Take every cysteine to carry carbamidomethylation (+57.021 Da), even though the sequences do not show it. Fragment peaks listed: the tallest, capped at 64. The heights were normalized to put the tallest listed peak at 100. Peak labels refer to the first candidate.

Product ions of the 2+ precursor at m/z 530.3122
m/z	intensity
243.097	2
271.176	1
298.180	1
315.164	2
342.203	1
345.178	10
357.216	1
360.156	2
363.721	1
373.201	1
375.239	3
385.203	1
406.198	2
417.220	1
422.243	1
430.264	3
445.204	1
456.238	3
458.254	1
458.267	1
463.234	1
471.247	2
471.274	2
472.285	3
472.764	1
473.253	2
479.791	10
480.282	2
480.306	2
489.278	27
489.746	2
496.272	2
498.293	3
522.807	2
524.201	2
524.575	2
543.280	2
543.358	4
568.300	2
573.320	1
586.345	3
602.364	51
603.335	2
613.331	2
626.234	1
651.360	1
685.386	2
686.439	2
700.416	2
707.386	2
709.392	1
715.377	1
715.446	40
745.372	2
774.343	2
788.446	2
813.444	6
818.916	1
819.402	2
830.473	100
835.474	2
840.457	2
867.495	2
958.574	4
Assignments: 271.176 y2-17, 342.203 internal DIL, 345.178 b3, 357.216 internal KDI, 375.239 y3, 430.264 a4, 458.267 b4, 471.274 y4-18, 479.791 y8^2, 489.278 y4, 602.364 y5, 685.386 b6, 715.446 y6, 813.444 y7-17, 830.473 y7, 867.495 b8-18, 958.574 y8
Best candidate: TKDILNSLR, 0.99
PTMs: none
Elemental formula: C45H82N14O15
Calculated monoisotopic mass: 1058.6084 Da
Bonds covered: 6 of 8
Neutral mass: 1058.610 Da
Order not fixed by the main ion series: S7-R9

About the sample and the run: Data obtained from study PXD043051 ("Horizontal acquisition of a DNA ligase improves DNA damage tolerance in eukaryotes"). Sampled organism(s): Adineta vaga. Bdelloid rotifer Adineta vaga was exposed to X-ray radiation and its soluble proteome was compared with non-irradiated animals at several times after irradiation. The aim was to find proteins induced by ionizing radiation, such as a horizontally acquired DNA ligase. Sample conditions: material: whole animal soluble protein extract. The proteins underwent trypsin digestion. The instrument was timsTOF Pro.